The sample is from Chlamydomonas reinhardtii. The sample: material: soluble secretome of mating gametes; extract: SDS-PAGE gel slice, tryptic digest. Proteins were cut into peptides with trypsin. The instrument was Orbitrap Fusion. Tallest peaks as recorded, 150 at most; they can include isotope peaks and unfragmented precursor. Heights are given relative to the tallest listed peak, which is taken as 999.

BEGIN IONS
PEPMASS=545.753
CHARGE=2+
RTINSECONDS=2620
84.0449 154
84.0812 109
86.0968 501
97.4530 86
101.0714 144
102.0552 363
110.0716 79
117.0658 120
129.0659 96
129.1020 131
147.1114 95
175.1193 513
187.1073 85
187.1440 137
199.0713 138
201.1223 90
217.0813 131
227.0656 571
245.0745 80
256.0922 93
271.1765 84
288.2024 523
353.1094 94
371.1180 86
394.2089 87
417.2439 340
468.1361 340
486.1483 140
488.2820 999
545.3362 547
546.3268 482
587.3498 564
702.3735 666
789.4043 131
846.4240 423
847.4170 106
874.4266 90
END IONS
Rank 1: EDGSDVAEIR
Posterior probability: 0.50
Not ruled out: EDGSDVAELR (0.50)
The sequence fits with Ile and with Leu.
Explained peaks (best match):
175.1193,y1
288.2024,y2
417.2439,y3
488.2820,y4
587.3498,y5
702.3735,y6
789.4043,y7
846.4240,y8
245.0745,b2
271.1765,y2-NH3
227.0656,b2-H2O
371.1180,b4-H2O
486.1483,b5-H2O
102.0552,a1
217.0813,a2
84.0449,Imm-E-H2O
86.0968,Imm-L/I